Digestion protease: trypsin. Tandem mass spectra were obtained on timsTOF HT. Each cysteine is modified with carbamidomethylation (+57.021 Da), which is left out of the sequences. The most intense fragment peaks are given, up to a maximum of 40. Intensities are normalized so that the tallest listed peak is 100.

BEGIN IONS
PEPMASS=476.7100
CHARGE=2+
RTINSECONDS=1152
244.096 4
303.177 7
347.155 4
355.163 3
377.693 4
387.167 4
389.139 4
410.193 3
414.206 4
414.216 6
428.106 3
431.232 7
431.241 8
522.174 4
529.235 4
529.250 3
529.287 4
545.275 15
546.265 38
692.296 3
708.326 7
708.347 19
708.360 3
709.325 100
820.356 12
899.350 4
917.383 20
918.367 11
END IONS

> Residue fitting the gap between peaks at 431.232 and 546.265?
The spacing of 115.033 matches asparagine (N) with deamidation, whose residue mass is 115.027.

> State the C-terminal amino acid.
Arginine (R)

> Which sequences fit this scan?
1. DQYN[+0.9840]QQR - very strong, 98%

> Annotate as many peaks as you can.
244.096 b2
303.177 y2
355.163 y5 2+
389.139 b3-H2O
414.206 y3-NH3
431.232 y3
522.174 b4
529.235 y4-NH3
546.265 y4
692.296 y5-NH3
709.325 y5
820.356 y6-NH3